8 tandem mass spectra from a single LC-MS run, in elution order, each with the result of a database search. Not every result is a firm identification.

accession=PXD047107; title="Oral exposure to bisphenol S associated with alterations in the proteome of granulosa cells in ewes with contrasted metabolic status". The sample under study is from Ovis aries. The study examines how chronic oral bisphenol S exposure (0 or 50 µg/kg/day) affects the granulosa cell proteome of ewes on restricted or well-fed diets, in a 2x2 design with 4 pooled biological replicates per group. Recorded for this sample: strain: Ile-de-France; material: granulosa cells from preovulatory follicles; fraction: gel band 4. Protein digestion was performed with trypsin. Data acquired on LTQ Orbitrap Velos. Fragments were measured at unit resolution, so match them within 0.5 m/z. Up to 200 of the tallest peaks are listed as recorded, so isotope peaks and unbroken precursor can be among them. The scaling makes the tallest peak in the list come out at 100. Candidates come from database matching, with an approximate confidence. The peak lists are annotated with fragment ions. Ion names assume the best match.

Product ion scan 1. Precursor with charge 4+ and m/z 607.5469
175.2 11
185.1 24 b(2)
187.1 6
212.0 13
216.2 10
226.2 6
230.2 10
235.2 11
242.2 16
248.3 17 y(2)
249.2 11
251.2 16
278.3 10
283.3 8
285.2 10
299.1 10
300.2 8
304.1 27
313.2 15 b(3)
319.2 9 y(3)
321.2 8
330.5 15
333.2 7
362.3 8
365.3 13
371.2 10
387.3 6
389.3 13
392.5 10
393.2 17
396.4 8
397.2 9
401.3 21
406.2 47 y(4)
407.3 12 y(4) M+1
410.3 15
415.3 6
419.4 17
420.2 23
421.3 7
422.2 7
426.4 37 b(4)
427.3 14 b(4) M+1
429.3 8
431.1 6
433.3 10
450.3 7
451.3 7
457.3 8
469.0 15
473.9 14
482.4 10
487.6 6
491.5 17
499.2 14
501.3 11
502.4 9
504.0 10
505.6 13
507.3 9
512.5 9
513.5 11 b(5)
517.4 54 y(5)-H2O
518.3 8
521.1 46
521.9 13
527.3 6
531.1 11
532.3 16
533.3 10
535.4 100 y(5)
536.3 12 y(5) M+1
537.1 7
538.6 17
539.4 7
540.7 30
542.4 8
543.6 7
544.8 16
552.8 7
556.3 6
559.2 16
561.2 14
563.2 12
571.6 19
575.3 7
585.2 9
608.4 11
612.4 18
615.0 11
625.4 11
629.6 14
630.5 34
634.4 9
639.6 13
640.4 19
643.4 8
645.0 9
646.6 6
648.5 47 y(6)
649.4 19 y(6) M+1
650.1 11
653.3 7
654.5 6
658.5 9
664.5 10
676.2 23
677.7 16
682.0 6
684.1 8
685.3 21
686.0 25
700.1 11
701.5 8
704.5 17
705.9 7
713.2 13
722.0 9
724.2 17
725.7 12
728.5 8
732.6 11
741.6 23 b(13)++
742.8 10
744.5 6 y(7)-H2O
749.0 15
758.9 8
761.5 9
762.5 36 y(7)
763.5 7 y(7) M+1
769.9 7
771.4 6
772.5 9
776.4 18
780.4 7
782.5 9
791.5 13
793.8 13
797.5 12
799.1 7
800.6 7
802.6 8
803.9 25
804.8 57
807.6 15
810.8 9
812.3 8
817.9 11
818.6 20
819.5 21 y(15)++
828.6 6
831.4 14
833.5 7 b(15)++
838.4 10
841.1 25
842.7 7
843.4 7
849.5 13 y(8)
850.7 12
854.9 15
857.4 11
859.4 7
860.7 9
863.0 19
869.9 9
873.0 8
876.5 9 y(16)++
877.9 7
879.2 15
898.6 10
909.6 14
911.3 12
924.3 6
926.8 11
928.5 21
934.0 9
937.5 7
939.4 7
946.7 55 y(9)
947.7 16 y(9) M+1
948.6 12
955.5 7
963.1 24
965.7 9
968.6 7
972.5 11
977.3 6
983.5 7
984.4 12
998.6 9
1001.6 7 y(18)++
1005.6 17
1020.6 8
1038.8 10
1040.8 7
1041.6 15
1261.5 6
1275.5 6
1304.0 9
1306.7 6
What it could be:
1) AIKISYNPDEPSKPSNIESATK with a calcium ion in place of two protons (+37.947 Da); the site is not settled (90%)

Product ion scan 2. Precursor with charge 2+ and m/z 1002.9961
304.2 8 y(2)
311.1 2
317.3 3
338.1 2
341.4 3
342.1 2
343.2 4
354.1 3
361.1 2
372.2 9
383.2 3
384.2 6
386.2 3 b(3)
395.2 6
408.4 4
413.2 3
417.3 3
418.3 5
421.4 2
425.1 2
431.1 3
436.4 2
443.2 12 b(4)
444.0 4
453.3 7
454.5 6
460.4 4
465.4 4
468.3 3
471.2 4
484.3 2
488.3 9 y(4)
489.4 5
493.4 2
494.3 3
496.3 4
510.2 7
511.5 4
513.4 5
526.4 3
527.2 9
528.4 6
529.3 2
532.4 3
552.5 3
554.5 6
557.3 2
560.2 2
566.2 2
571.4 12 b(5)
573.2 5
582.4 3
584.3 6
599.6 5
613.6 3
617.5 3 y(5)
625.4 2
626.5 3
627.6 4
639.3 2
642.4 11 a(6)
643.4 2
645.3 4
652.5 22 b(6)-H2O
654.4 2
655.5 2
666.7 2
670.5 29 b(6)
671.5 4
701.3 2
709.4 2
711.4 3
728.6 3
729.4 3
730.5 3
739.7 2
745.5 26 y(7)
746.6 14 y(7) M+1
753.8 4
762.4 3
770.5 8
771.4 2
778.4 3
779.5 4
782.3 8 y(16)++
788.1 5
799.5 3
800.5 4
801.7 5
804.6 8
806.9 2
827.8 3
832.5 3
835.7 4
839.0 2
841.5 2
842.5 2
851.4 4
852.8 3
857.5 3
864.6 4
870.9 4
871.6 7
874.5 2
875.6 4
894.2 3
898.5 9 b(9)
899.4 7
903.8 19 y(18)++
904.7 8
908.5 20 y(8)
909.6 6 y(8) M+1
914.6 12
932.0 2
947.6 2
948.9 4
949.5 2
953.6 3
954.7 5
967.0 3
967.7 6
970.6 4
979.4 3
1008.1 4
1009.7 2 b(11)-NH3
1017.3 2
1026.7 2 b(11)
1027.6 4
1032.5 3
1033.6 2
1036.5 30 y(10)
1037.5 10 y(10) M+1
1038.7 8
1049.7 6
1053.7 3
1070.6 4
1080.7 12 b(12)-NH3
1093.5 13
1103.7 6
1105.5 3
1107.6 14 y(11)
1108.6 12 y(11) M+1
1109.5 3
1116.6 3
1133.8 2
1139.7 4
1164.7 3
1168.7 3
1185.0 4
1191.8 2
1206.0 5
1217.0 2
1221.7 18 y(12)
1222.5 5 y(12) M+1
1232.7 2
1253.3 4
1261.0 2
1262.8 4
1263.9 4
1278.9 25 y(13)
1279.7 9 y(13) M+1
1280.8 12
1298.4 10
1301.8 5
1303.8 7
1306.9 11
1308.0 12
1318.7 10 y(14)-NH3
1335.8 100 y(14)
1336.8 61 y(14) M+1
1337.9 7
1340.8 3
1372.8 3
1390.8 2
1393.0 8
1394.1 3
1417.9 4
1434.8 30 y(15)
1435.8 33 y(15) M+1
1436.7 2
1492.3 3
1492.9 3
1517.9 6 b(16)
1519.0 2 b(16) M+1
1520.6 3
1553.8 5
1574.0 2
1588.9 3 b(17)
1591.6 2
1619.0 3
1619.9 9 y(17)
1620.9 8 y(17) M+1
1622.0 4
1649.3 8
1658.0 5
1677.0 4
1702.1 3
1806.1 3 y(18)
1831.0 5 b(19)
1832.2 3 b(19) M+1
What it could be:
1) [Carbamidomethyl]-AAWGKVGGNAGAYGAEALER (65%)

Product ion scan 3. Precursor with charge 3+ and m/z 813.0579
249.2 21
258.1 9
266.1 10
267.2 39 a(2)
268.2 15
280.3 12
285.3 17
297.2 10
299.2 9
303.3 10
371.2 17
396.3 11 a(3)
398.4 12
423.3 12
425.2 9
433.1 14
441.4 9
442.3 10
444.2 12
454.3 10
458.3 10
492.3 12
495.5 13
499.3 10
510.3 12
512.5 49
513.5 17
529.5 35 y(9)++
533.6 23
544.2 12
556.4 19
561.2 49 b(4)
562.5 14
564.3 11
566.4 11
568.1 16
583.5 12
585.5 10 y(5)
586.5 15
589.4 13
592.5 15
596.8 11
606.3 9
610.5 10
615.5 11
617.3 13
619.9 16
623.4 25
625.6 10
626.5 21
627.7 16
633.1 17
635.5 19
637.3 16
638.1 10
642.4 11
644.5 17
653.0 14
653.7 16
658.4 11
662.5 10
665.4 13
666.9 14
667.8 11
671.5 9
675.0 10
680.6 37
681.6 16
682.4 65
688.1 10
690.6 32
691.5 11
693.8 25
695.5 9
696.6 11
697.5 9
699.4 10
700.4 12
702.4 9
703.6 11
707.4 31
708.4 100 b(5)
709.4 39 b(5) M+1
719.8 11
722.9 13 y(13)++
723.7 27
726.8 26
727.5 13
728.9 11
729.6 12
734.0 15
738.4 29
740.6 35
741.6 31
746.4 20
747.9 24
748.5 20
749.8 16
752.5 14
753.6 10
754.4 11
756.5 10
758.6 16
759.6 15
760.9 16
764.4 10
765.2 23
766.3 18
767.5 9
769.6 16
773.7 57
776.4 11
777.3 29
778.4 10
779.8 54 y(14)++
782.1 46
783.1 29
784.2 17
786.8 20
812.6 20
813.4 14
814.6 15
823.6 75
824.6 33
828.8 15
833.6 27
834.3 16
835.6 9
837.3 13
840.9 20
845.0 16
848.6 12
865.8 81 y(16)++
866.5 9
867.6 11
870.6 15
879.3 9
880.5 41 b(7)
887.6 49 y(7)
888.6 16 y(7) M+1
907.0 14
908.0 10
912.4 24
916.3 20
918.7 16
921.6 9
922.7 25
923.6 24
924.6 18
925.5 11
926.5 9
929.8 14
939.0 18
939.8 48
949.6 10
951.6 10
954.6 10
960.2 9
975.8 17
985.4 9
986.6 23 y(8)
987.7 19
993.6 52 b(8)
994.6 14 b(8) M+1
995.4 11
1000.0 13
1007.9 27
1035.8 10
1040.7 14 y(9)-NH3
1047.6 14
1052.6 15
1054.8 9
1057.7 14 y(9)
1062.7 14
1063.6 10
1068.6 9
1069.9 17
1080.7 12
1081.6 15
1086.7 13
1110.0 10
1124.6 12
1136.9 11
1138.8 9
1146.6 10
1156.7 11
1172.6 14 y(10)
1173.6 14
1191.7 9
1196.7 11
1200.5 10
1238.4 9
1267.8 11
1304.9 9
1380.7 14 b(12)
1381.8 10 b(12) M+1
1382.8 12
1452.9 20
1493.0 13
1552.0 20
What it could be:
1) FFEHFGDLSNADAVM[Carbamidomethyl]NNPKVK (45%)
2) FFEHFGDLSNADAVMNNPK[Carbamidomethyl]VK (25%)
Positional isomers that this scan does not fully resolve.

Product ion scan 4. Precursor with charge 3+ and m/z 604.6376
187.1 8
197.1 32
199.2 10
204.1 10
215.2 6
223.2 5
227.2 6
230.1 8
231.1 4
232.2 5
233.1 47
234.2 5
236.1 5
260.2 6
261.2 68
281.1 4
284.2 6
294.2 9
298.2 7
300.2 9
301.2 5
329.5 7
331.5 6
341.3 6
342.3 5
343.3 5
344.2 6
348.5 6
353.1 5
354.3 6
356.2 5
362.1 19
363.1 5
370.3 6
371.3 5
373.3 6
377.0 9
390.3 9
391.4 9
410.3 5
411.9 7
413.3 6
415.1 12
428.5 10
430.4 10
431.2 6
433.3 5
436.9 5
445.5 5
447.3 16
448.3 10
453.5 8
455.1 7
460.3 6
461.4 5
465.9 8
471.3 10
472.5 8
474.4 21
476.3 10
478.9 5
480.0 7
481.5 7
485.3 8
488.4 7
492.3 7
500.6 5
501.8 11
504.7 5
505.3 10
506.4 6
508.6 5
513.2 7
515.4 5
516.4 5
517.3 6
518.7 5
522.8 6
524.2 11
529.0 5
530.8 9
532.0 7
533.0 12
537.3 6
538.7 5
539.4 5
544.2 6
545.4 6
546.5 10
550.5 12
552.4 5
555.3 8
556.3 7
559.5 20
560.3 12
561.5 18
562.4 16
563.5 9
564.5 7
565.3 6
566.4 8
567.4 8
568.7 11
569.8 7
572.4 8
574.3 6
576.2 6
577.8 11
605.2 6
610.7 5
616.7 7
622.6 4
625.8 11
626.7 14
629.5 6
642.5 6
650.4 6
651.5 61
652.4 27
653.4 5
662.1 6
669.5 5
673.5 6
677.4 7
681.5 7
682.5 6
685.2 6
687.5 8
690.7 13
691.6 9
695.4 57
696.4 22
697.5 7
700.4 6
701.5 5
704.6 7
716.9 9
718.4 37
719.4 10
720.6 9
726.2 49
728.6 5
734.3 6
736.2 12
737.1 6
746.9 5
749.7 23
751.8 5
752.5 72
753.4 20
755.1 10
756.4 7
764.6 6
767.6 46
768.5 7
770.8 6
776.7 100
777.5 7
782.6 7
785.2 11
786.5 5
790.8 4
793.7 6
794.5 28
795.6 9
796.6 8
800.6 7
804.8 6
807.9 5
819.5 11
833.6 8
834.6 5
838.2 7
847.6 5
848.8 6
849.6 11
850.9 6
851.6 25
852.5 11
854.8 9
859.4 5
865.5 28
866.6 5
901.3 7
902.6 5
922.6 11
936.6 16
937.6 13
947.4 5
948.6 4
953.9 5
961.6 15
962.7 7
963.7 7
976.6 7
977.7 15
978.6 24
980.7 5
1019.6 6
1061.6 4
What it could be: unassigned

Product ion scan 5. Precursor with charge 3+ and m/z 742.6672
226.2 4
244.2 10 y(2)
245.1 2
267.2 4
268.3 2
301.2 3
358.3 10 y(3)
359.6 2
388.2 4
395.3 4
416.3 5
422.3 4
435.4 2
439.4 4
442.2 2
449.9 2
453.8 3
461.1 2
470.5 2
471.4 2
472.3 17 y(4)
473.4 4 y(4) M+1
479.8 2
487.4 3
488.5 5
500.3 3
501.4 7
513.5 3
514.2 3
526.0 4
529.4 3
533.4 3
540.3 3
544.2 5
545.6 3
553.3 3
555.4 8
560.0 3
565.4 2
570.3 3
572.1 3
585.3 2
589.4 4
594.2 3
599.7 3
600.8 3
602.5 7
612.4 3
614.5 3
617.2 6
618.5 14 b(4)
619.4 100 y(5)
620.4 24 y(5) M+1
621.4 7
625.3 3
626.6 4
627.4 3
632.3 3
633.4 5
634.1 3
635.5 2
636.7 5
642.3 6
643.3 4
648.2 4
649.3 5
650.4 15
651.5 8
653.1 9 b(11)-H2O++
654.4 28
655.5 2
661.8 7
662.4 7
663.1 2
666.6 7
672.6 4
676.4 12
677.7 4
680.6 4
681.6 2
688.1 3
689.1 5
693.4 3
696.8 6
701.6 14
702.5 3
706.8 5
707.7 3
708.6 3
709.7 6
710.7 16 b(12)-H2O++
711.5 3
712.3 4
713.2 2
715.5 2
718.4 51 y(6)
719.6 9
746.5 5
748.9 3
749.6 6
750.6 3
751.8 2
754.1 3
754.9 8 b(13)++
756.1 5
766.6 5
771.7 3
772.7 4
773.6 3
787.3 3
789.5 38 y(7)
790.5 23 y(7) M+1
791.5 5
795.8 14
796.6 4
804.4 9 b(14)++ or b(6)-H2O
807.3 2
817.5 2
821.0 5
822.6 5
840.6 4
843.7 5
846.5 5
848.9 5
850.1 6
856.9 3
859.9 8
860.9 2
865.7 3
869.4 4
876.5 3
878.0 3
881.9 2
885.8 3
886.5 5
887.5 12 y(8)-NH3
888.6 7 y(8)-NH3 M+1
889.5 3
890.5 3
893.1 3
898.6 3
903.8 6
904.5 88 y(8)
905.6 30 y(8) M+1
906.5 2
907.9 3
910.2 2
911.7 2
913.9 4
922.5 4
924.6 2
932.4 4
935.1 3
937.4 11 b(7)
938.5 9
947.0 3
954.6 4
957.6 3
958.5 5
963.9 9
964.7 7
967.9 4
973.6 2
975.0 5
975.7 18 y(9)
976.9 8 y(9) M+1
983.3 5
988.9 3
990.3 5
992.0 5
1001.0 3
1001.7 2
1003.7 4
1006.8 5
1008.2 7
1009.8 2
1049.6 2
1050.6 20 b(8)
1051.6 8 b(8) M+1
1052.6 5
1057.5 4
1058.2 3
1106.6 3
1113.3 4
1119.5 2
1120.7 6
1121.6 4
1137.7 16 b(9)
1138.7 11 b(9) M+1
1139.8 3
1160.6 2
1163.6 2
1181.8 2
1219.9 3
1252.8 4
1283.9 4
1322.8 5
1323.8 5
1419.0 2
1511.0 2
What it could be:
1) [Carbamidomethyl]-FFEHFGDLSNADAVM[Oxidation]NNPK (45%)
2) FFEH[Carbamidomethyl]FGDLSNADAVM[Oxidation]NNPK (20%)
3) FFE[Carbamidomethyl]HFGDLSNADAVM[Oxidation]NNPK (5%)
Positional isomers that this scan does not fully resolve.

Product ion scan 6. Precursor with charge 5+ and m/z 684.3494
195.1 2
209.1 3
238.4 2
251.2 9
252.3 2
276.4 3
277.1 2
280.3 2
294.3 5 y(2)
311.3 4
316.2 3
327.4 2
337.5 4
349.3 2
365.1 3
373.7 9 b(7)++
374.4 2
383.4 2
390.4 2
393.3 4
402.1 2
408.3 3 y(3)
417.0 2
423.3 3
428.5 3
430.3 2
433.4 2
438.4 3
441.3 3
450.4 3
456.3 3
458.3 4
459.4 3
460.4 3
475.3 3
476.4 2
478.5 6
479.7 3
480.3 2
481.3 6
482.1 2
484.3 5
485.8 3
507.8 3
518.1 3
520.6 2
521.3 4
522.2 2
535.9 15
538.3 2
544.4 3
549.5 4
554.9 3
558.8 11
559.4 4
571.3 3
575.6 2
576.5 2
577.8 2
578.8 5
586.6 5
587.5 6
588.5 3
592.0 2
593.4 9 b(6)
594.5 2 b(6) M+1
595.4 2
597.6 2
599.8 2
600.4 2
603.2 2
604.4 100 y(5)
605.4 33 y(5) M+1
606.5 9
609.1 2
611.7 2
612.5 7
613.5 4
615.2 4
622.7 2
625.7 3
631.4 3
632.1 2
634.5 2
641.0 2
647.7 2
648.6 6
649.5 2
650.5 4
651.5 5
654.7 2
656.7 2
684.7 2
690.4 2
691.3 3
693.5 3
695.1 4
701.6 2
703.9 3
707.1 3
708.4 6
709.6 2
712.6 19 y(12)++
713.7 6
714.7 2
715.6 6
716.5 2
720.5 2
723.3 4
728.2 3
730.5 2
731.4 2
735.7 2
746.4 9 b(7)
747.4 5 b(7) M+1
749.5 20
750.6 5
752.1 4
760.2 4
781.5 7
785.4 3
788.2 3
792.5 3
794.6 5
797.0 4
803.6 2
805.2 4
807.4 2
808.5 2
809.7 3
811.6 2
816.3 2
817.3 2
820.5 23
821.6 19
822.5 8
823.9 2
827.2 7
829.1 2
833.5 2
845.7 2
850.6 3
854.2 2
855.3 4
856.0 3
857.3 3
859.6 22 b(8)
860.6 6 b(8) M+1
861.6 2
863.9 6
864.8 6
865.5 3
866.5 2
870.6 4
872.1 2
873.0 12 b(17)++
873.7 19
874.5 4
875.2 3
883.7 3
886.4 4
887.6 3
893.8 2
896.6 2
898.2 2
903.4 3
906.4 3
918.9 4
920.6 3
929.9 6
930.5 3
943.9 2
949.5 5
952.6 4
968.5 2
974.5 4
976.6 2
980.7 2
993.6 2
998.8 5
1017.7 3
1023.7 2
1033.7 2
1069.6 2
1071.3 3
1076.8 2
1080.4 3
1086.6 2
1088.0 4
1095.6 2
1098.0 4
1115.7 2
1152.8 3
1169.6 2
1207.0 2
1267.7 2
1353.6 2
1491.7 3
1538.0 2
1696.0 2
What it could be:
1) AVGHLDDLPGTLSDLSDLHAHKLRVDPVNFK and a calcium ion in place of two protons (+37.947 Da), position not fixed by the fragments (90%)

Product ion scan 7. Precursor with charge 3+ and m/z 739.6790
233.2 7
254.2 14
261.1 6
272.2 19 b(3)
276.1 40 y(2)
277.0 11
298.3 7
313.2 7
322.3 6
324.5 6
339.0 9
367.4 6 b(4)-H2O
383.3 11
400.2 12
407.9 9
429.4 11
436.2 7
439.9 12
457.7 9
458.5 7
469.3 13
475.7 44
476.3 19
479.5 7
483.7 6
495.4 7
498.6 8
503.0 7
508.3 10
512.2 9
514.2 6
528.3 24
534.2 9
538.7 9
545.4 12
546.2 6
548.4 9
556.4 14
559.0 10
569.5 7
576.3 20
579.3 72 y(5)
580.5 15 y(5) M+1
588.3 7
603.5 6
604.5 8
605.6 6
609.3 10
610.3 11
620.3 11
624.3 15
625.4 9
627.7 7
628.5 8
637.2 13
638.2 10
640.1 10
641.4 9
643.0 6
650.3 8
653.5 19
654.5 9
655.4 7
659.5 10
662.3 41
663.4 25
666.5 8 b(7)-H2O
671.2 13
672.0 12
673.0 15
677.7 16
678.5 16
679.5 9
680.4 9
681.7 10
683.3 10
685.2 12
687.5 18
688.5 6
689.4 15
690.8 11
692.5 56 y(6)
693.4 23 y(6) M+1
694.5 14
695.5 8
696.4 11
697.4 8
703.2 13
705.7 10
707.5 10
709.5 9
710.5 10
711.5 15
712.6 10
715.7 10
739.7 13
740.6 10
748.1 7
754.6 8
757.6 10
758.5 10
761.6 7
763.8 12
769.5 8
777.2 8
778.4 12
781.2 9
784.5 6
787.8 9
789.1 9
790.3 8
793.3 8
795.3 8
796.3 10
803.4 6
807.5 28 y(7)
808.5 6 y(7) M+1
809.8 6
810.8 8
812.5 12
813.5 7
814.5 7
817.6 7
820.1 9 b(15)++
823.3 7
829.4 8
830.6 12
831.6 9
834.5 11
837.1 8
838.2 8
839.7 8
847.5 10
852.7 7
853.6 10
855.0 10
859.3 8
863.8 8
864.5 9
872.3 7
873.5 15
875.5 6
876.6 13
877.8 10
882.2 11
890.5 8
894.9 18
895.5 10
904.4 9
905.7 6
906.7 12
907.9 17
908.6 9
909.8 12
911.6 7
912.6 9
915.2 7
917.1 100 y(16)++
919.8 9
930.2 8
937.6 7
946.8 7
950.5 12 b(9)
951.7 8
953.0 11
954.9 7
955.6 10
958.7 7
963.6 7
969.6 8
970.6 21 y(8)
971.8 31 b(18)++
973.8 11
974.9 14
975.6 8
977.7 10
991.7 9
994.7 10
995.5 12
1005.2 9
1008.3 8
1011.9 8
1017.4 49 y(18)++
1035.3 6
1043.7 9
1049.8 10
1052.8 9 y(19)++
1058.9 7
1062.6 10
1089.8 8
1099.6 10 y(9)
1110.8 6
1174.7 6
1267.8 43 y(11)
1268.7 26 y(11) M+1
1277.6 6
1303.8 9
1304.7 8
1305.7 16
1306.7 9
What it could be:
1) LASLPTTLDPAEYDISSETR + a calcium ion in place of two protons (+37.947 Da) (site open) (90%)

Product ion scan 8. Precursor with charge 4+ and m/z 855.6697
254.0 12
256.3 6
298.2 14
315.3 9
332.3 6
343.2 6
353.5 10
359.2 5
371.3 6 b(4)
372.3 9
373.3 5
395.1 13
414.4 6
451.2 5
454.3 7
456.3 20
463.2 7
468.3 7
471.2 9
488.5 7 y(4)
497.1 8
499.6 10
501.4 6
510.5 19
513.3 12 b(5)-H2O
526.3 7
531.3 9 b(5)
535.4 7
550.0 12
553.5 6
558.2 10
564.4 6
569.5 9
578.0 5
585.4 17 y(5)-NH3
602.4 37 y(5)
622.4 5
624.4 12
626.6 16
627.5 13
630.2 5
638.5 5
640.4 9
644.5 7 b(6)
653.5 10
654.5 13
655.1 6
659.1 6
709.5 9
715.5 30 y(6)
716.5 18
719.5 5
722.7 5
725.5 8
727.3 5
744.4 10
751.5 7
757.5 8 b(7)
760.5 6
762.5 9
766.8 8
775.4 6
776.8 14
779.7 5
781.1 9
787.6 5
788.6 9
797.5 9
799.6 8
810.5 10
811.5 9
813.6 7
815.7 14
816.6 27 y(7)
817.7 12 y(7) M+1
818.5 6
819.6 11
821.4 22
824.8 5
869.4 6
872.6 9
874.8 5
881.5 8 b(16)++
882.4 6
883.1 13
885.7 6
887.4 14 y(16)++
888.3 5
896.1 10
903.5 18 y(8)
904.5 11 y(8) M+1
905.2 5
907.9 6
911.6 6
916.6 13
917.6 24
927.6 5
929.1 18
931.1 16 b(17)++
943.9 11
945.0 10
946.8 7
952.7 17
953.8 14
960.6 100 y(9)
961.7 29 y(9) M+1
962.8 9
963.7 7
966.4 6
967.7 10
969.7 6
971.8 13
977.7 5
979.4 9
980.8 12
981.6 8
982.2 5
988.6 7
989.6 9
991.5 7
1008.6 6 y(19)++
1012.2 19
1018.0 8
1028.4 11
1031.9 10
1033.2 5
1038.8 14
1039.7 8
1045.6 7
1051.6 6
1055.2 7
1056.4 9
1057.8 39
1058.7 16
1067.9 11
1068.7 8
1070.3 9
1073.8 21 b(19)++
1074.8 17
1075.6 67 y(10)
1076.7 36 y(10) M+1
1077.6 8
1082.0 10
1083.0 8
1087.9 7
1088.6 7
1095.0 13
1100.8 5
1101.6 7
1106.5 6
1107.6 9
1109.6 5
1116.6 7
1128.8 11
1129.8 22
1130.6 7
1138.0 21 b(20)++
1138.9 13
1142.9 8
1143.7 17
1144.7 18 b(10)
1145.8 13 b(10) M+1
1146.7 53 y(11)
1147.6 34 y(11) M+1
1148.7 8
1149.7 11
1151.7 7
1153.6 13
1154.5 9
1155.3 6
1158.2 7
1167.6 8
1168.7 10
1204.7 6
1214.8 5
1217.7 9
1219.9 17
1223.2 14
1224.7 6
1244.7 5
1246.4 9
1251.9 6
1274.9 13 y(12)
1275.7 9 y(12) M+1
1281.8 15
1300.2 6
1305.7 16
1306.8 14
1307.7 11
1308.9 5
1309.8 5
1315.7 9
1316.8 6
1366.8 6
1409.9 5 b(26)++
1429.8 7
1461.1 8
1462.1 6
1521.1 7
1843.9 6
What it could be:
1) ATVVC[Carbamidomethyl]LISDFYPGSVNVVWKADGSTINQNVK with a calcium ion in place of two protons (+37.947 Da) (unlocalised) (40%)